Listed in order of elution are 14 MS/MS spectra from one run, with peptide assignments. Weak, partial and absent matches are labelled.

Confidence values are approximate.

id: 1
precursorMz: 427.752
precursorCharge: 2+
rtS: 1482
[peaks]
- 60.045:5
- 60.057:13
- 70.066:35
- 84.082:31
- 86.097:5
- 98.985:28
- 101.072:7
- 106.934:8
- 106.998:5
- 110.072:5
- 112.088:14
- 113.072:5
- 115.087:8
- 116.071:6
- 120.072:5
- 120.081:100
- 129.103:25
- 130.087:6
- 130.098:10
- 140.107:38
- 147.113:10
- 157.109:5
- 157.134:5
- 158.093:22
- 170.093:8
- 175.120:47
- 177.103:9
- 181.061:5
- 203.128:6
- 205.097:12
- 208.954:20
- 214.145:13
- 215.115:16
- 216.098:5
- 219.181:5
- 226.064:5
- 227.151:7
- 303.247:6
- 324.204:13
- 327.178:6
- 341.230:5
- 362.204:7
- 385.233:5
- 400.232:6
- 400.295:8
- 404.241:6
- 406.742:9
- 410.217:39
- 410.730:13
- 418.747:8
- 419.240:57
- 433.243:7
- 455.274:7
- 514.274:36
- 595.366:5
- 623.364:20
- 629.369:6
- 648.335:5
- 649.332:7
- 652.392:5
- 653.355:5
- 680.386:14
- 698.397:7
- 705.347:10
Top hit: K(+56.03)RGGPAGR - 0.90
Calculated mass: 853.4882 Da
Annotated peaks:
- 70.066: imm(P)
- 112.088: imm(R-NH3)
- 157.109: y1-H2O
- 157.134: a1
- 158.093: y1-NH3
- 175.120: y1
- 215.115: y2-NH3
- 324.204: b2-NH3
- 327.178: y7-NH3 2+
- 341.230: b2
- 400.232: y4
- 418.747: prec-H2O 2+
- 419.240: prec-NH3 2+
- 455.274: b4
- 514.274: y6
- 595.366: a6
- 623.364: b6
- 652.392: a7
- 653.355: y7-NH3
- 680.386: b7

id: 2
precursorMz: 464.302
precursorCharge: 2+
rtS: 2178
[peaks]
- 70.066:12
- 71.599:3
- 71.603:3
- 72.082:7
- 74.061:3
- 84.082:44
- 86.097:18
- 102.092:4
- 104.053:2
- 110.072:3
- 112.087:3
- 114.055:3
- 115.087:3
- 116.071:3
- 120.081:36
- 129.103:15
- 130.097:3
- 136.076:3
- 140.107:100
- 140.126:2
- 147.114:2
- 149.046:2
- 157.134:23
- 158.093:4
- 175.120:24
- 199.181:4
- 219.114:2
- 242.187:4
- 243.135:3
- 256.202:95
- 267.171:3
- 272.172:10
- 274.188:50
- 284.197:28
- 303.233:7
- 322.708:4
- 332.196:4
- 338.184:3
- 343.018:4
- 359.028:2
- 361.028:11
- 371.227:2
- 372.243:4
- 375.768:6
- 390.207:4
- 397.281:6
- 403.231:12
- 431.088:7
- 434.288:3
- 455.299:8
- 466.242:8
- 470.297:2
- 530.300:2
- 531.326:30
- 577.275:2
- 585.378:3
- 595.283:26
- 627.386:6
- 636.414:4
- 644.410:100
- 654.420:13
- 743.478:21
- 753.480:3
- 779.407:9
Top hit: K(+56.03)VLKEVR - 0.85
Calculated mass: 926.5913 Da
Annotated peaks:
- 72.082: imm(V)
- 84.082: imm(K-NH3)
- 86.097: imm(L/I)
- 112.087: imm(R-NH3)
- 157.134: a1
- 158.093: y1-NH3
- 175.120: y1
- 242.187: LK internal
- 256.202: a2
- 267.171: b2-NH3
- 274.188: y2
- 284.197: b2
- 322.708: y5 2+
- 371.227: LKE internal
- 372.243: y6 2+
- 397.281: b3
- 403.231: y3
- 455.299: prec-H2O 2+
- 470.297: VLKE internal
- 531.326: y4
- 627.386: y5-NH3
- 636.414: b5-H2O
- 644.410: y5
- 654.420: b5
- 743.478: y6

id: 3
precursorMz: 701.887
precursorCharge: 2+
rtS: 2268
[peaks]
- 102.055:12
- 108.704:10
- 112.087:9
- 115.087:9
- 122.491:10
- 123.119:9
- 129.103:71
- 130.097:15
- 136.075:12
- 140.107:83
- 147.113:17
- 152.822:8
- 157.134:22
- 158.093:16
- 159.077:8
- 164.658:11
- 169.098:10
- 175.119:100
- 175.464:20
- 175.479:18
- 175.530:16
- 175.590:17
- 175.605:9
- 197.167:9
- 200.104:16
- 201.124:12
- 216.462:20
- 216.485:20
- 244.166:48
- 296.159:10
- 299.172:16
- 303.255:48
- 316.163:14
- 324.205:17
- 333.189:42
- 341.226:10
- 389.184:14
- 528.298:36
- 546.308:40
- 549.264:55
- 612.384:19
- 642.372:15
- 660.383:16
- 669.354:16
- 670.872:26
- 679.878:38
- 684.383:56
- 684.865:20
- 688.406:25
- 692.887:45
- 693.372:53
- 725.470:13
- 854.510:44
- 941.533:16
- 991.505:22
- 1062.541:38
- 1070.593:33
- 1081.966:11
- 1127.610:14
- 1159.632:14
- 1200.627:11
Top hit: K(+56.03)RATVLESEGTR - 0.85
Calculated mass: 1401.7576 Da
Annotated peaks:
- 102.055: imm(E)
- 112.087: imm(R-NH3)
- 157.134: a1
- 158.093: y1-NH3
- 175.119: y1
- 316.163: y3-NH3
- 324.205: b2-NH3
- 333.189: y3
- 341.226: b2
- 549.264: y5
- 612.384: b5
- 692.887: prec-H2O 2+
- 693.372: prec-NH3 2+
- 725.470: b6
- 854.510: b7
- 941.533: b8
- 991.505: y9
- 1062.541: y10
- 1070.593: b9
- 1127.610: b10
- 1200.627: y11-H2O

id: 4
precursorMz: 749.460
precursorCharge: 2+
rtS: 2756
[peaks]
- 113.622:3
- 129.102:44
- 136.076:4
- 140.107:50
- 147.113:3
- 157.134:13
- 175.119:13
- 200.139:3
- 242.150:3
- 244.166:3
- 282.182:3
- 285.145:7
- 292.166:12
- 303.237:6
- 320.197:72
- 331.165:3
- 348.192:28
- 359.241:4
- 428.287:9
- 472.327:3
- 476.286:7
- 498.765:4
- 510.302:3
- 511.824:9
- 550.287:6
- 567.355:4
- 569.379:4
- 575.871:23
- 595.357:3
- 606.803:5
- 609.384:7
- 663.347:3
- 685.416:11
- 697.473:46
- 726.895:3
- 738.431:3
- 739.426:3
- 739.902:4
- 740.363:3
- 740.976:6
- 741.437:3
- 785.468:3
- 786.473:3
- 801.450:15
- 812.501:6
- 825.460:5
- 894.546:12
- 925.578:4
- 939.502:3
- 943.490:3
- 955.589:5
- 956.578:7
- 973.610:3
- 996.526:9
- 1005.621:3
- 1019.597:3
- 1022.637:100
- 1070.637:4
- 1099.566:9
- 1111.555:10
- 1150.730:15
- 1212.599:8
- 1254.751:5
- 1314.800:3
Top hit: K(+56.03)YKPLDLRPK(+56.03)K - 0.50
Annotated peaks:
- 129.102: y1-H2O
- 136.076: imm(Y)
- 147.113: y1
- 157.134: a1
- 282.182: PK(+56.03) internal
- 292.166: YK internal
- 320.197: a2
- 331.165: b2-NH3
- 348.192: b2
- 428.287: y3
- 476.286: b3
- 511.824: y8 2+
- 567.355: y4-NH3
- 575.871: y9 2+
- 595.357: PLDLR internal
- 697.473: y5
- 801.450: b6
- 812.501: y6
- 925.578: y7
- 1022.637: y8
- 1070.637: b8
- 1150.730: y9

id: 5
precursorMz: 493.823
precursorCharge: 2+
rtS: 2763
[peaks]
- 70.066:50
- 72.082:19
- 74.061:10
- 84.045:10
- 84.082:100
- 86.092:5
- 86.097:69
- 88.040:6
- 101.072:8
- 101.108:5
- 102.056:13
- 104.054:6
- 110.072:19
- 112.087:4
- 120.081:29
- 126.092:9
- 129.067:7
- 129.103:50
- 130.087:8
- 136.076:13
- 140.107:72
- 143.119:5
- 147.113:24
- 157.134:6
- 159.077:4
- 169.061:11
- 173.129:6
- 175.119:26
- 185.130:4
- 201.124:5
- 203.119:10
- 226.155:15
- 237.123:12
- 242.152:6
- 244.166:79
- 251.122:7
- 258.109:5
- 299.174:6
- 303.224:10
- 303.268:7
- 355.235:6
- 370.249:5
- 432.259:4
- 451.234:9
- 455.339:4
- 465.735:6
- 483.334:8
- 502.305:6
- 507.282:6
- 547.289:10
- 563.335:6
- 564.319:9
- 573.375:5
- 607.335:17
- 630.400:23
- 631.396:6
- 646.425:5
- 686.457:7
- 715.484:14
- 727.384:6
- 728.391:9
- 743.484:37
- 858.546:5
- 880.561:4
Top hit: K(+56.03)GKIFIPK - 0.65; or KGK(+56.03)IFIPK - 0.25
Annotated peaks (best match):
- 70.066: imm(P)
- 84.082: imm(K-NH3)
- 86.097: imm(L/I)
- 101.108: imm(K)
- 120.081: imm(F)
- 129.103: y1-H2O
- 130.087: y1-NH3
- 147.113: y1
- 157.134: a1
- 226.155: y2-H2O
- 242.152: b2
- 244.166: y2
- 370.249: b3
- 455.339: a4
- 483.334: b4
- 630.400: b5
- 743.484: b6

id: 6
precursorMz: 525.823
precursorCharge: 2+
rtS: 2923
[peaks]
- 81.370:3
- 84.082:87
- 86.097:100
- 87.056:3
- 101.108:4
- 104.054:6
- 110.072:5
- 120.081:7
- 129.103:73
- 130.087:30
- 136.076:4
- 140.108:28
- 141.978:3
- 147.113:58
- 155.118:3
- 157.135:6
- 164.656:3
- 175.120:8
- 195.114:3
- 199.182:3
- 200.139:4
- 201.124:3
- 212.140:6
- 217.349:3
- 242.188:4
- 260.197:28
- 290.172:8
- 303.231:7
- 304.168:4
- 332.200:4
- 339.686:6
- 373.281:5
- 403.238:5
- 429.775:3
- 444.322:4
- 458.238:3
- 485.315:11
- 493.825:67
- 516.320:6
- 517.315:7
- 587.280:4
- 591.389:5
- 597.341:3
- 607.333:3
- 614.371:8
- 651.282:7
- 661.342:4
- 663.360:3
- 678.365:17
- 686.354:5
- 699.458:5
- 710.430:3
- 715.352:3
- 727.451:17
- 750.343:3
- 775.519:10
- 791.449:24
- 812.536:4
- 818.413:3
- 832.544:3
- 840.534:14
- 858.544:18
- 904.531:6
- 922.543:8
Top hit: KM(+15.99)K(+56.03)FALLK - 0.90
Calculated mass: 1049.6307 Da
Annotated peaks:
- 84.082: imm(K-NH3)
- 86.097: imm(L/I)
- 101.108: a1
- 104.054: imm(M)
- 120.081: imm(F)
- 129.103: y1-H2O
- 130.087: y1-NH3
- 147.113: y1
- 212.140: b2-CH4SO
- 242.188: y2-H2O
- 260.197: y2
- 304.168: b4 2+
- 332.200: K(+56.03)F internal
- 339.686: b5 2+
- 373.281: y3
- 403.238: K(+56.03)FA internal
- 444.322: y4
- 493.825: prec-CH4SO 2+
- 516.320: K(+56.03)FAL internal
- 517.315: prec-NH3 2+
- 591.389: y5
- 607.333: b4
- 614.371: b5-CH4SO
- 661.342: b5-NH3
- 678.365: b5
- 727.451: b6-CH4SO
- 775.519: y6
- 791.449: b6
- 840.534: b7-CH4SO
- 858.544: y7-CH4SO
- 904.531: b7
- 922.543: y7

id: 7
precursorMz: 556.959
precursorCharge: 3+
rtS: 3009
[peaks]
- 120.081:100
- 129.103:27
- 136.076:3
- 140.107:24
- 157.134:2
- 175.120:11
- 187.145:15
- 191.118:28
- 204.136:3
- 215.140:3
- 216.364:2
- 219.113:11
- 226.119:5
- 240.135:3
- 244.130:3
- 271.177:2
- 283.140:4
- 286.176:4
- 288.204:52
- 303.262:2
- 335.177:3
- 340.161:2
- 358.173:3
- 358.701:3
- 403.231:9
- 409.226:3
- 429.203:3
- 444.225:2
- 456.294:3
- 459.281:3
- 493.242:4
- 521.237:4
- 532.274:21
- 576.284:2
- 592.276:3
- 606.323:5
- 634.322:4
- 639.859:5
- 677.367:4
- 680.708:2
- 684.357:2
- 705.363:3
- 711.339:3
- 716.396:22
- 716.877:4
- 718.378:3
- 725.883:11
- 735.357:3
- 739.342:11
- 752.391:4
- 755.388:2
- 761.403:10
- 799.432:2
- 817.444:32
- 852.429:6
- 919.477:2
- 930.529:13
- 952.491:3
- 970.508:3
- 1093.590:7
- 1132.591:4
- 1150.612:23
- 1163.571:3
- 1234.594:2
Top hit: FAGDKGYLTK(+56.03)EDLR - 0.90
Calculated mass: 1667.8519 Da
Annotated peaks:
- 120.081: imm(F)
- 136.076: imm(Y)
- 175.120: y1
- 187.145: LT-CO internal
- 191.118: a2
- 215.140: LT internal
- 219.113: b2
- 244.130: DK internal
- 271.177: y2-NH3
- 286.176: TK(+56.03) internal
- 288.204: y2
- 358.173: GDKG internal
- 358.701: y5 2+
- 403.231: y3
- 409.226: y6 2+
- 429.203: K(+56.03)ED internal
- 532.274: y4
- 576.284: b6
- 639.859: y10 2+
- 716.396: y5
- 716.877: y12-H2O 2+
- 725.883: y12 2+
- 739.342: b7
- 752.391: y13-H2O 2+
- 761.403: y13 2+
- 799.432: y6-H2O
- 817.444: y6
- 852.429: b8
- 930.529: y7
- 1093.590: y8
- 1150.612: y9

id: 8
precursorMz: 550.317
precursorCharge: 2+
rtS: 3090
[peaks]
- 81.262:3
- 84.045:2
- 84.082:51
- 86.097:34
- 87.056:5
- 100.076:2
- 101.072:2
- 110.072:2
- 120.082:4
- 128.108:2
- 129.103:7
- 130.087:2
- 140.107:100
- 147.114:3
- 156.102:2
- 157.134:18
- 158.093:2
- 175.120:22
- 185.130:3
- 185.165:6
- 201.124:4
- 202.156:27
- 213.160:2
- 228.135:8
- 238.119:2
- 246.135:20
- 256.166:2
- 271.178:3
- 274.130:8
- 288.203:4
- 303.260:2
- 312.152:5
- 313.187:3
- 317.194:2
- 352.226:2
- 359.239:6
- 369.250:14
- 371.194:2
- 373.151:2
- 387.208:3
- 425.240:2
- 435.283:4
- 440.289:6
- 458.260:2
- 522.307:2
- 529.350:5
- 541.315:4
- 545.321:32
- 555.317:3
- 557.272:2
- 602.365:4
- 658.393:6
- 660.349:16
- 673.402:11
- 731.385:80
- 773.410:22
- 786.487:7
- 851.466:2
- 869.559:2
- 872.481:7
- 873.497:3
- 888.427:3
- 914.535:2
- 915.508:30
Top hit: K(+56.03)K(+56.03)ADWALR - 0.85; or (+56.03)-KK(+56.03)ADWALR - 0.05
Calculated mass: 1098.6186 Da
Annotated peaks (best match):
- 86.097: imm(L/I)
- 157.134: a1
- 158.093: y1-NH3
- 175.120: y1
- 185.130: AL internal
- 256.166: K(+56.03)A internal
- 271.178: y2-NH3
- 288.203: y2
- 352.226: b2-NH3
- 359.239: y3
- 369.250: b2
- 371.194: K(+56.03)AD internal
- 373.151: ADW internal
- 440.289: b3
- 458.260: y7 2+
- 541.315: prec-H2O 2+
- 545.321: y4
- 555.317: b4
- 557.272: K(+56.03)ADW internal
- 660.349: y5
- 731.385: y6
- 915.508: y7

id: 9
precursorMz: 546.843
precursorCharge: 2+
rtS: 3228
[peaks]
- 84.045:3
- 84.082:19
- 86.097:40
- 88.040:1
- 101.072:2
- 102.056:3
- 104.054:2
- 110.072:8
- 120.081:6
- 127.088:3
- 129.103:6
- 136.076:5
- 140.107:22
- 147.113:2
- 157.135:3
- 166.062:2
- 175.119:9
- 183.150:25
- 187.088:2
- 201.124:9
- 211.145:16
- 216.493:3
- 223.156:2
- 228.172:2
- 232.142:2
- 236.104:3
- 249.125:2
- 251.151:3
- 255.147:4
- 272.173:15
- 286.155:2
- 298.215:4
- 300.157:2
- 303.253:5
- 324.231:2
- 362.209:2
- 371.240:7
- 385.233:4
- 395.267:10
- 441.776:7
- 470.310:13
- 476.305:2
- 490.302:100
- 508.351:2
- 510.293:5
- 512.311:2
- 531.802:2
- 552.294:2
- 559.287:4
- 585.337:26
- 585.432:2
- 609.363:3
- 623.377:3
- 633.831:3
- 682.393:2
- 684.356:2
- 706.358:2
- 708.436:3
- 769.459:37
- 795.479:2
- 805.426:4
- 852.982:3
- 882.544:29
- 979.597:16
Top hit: IPLK(+56.03)DVVPR - 0.90
Calculated mass: 1091.6703 Da
Annotated peaks:
- 86.097: imm(L/I)
- 88.040: imm(D)
- 175.119: y1
- 183.150: a2
- 211.145: b2
- 255.147: y2-NH3
- 272.173: y2
- 298.215: LK(+56.03) internal
- 300.157: K(+56.03)D internal
- 324.231: b3
- 371.240: y3
- 385.233: y6 2+
- 395.267: PLK(+56.03) internal
- 441.776: y7 2+
- 470.310: y4
- 490.302: y8 2+
- 508.351: b4
- 510.293: PLK(+56.03)D internal
- 512.311: LK(+56.03)DV internal
- 585.337: y5
- 609.363: PLK(+56.03)DV internal
- 623.377: b5
- 708.436: PLK(+56.03)DVV internal
- 769.459: y6
- 882.544: y7
- 979.597: y8

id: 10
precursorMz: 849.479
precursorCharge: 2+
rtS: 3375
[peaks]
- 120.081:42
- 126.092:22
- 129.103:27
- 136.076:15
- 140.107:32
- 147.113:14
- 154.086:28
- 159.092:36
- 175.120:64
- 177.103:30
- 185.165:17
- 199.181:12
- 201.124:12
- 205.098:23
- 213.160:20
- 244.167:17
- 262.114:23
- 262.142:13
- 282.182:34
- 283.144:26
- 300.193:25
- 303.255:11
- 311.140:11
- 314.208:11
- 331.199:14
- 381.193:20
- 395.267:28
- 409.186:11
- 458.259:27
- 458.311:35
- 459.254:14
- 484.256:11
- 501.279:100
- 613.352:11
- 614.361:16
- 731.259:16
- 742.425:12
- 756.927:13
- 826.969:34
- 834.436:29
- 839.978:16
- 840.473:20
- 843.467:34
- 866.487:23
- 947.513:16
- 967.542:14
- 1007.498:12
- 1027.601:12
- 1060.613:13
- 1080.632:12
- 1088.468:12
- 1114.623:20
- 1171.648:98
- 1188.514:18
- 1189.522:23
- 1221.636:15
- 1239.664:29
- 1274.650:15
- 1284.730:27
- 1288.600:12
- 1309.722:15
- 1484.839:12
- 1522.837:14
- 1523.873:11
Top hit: PK(+56.03)DQLLLGPTYATPK - 0.40
Annotated peaks:
- 129.103: y1-H2O
- 136.076: imm(Y)
- 147.113: y1
- 244.167: y2
- 282.182: b2
- 501.279: b9-NH3 2+
- 834.436: y8
- 840.473: prec-H2O 2+
- 947.513: y9
- 1060.613: y10
- 1284.730: y12-NH3

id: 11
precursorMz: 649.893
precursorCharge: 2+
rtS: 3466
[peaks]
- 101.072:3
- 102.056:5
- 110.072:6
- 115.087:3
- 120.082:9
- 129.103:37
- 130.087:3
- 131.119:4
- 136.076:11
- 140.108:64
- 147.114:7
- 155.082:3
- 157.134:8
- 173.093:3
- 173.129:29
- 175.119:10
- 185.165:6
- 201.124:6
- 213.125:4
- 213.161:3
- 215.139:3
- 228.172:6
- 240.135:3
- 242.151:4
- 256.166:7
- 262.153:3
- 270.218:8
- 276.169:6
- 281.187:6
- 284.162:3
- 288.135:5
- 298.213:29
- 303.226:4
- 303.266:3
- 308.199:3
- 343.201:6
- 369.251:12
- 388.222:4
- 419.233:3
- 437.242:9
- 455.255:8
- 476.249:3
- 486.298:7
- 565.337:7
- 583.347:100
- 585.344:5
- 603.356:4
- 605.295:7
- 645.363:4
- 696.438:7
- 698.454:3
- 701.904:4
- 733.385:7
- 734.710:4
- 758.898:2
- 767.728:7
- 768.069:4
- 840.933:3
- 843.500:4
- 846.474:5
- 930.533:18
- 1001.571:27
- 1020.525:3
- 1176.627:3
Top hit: IK(+56.03)ASFIPPLEK - 0.90
Calculated mass: 1297.7646 Da
Annotated peaks:
- 102.056: imm(E)
- 120.082: imm(F)
- 129.103: y1-H2O
- 130.087: y1-NH3
- 147.114: y1
- 228.172: K(+56.03)A-CO internal
- 256.166: K(+56.03)A internal
- 270.218: a2
- 281.187: b2-NH3
- 298.213: b2
- 308.199: IPP internal
- 343.201: K(+56.03)AS internal
- 369.251: b3
- 419.233: ASFI internal
- 437.242: PPLE internal
- 486.298: y4
- 565.337: y5-H2O
- 583.347: y5
- 585.344: b5-H2O
- 603.356: b5
- 696.438: y6
- 843.500: y7
- 930.533: y8
- 1001.571: y9

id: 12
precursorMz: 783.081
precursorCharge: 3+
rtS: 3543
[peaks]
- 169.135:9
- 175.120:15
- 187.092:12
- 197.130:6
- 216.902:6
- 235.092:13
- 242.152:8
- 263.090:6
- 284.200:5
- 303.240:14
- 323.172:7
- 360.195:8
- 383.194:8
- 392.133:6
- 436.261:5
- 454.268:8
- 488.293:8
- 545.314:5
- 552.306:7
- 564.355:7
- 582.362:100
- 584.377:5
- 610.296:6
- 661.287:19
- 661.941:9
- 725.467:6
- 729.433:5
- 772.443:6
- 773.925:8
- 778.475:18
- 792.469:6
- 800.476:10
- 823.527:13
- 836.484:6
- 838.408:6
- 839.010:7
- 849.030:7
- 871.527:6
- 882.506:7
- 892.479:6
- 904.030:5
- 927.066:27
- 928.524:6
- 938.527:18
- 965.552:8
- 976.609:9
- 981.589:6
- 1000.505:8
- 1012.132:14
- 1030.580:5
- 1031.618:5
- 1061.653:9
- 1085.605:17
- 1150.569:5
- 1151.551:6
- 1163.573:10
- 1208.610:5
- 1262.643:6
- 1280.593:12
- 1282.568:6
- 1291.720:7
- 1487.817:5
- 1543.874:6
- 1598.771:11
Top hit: MMENGIKPVYVFDGK(+56.03)PPQLK - 0.40
Annotated peaks:
- 235.092: a2
- 263.090: b2
- 323.172: PPQ internal
- 360.195: PVY internal
- 392.133: b3
- 436.261: GK(+56.03)PP internal
- 488.293: KPVY internal
- 582.362: y5
- 772.443: y13 2+
- 836.484: y14 2+
- 938.527: y8
- 1000.505: b9
- 1085.605: y9
- 1163.573: b10
- 1262.643: b11
- 1543.874: y13

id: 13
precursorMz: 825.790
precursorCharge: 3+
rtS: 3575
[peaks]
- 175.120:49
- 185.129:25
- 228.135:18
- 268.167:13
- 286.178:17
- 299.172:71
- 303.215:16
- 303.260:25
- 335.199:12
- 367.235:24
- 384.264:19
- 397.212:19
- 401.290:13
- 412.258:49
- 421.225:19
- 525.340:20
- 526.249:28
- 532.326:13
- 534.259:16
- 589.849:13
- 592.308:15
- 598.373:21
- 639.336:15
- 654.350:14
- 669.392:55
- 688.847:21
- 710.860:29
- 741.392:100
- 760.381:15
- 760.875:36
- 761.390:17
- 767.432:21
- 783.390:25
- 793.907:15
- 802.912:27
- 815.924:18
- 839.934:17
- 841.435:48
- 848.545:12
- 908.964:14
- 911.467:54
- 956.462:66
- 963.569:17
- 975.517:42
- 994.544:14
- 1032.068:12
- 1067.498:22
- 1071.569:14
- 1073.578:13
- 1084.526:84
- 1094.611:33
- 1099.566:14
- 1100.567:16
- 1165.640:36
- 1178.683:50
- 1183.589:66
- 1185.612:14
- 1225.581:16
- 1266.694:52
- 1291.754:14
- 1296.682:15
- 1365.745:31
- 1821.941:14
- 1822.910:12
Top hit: IANLLKPDK(+56.03)EIVQDGDHMIIR at M+1 - 0.90
Calculated mass: 2473.3363 Da
Annotated peaks:
- 175.120: y1
- 185.129: b2
- 228.135: NL internal
- 299.172: b3
- 335.199: y5 2+
- 367.235: b7-NH3 2+
- 384.264: y3-NH3
- 397.212: PDK(+56.03) internal
- 401.290: y3
- 412.258: b4
- 421.225: y7 2+
- 525.340: b5
- 532.326: y4
- 534.259: y9-NH3 2+
- 589.849: b10 2+
- 592.308: y10 2+
- 639.336: PDK(+56.03)EI internal
- 669.392: y5
- 841.435: y7
- 911.467: y15 2+
- 956.462: y8
- 975.517: y16 2+
- 1032.068: y17 2+
- 1067.498: y9-NH3
- 1084.526: y9
- 1178.683: b10
- 1183.589: y10
- 1291.754: b11
- 1296.682: y11
- 1821.941: y15

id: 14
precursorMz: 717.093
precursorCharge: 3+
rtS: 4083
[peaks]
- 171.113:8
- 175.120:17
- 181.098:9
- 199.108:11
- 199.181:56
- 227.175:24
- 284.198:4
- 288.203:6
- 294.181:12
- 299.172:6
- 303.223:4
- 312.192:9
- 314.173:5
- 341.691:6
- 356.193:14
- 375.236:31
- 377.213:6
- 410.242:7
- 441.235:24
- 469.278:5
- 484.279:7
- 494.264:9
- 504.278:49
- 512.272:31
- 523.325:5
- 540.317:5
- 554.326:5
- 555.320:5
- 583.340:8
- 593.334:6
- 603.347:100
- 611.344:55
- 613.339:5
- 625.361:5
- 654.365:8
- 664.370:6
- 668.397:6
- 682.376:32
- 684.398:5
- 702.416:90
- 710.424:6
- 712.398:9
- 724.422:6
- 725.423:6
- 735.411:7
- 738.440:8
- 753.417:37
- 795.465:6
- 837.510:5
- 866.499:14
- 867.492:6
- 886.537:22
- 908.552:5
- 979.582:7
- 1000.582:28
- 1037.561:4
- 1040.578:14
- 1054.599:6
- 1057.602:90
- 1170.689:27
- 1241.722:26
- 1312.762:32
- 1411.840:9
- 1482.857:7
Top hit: ILPTLEAVAALGNK(+56.03)VVESLR - 0.90
Calculated mass: 2148.2518 Da
Annotated peaks:
- 171.113: AV internal
- 175.120: y1
- 181.098: PT-H2O internal
- 199.108: PT internal
- 199.181: a2
- 227.175: b2
- 284.198: K(+56.03)V internal
- 288.203: y2
- 294.181: LPT-H2O internal
- 299.172: NK(+56.03) internal
- 312.192: LPT internal
- 314.173: LEA internal
- 356.193: GNK(+56.03) internal
- 375.236: y3
- 441.235: PTLE internal
- 469.278: LGNK(+56.03) internal
- 504.278: y4
- 512.272: PTLEA internal
- 603.347: y5
- 611.344: PTLEAV internal
- 684.398: y6-H2O
- 702.416: y6
- 738.440: b7
- 837.510: b8
- 886.537: y7
- 908.552: b9
- 979.582: b10
- 1000.582: y8
- 1040.578: y9-NH3
- 1057.602: y9
- 1170.689: y10
- 1241.722: y11
- 1312.762: y12
- 1411.840: y13
- 1482.857: y14

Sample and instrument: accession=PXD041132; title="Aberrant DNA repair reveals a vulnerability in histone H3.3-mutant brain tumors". Sample from Homo sapiens. Recorded for this sample: strain: U2OS; material: cells (histone gel bands from total extract). The proteins underwent trypsin digestion. Fragmentation by HCD; spectra measured on Q Exactive HF.